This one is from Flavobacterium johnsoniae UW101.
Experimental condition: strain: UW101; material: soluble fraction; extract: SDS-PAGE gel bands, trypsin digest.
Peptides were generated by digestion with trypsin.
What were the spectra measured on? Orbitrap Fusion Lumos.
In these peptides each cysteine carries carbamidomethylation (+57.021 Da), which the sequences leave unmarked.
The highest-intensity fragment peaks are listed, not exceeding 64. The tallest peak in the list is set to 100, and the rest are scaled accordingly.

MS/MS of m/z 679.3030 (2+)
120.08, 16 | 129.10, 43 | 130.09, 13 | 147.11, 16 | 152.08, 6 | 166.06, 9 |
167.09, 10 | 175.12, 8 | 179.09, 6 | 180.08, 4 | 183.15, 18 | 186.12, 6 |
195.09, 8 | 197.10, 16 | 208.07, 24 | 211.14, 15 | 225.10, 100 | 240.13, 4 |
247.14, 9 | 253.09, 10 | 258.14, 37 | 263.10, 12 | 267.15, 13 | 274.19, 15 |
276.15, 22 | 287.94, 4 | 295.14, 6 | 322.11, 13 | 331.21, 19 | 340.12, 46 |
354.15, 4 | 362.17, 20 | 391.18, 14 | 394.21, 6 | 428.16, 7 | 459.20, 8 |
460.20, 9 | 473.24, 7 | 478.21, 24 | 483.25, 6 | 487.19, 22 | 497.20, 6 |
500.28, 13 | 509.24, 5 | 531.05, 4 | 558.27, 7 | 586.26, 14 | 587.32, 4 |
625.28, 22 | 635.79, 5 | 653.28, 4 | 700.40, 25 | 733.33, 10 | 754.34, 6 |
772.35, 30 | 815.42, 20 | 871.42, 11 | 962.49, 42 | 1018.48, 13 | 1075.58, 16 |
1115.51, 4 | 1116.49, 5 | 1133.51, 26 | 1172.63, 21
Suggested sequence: SHDFVFFSDEK, 0.99
Monoisotopic mass: 1356.5986 Da
Matched intensity: 66%
Protein: ATP synthase subunit a (atpB, A5FL30)
Species: Flavobacterium johnsoniae
Measured neutral mass: 1356.591 Da
Cleavage: one end was not made by the enzyme
Residues the ladder does not order: none
Ions assigned: imm. F 120.08; y1-H2O 129.10; y1-NH3 130.09; y1 147.11; a2 197.10; b2 225.10; int FV 247.14; int HD 253.09; y2-H2O 258.14; int DF 263.10; int FF-CO 267.15; y2 276.15; int FF 295.14; b3-H2O 322.11; b3 340.12; int DFV 362.17; y3 391.18; int FVF 394.21; a4 459.20; y4-H2O 460.20; y4 478.21; b4 487.19; int FFSD 497.20; int DFVF 509.24; a5 558.27; b5 586.26; y5 625.28; y10++ 635.79; b6 733.33; y6-H2O 754.34; y6 772.35; y7 871.42; y8 1018.48; y9-H2O 1115.51; y9-NH3 1116.49; y9 1133.51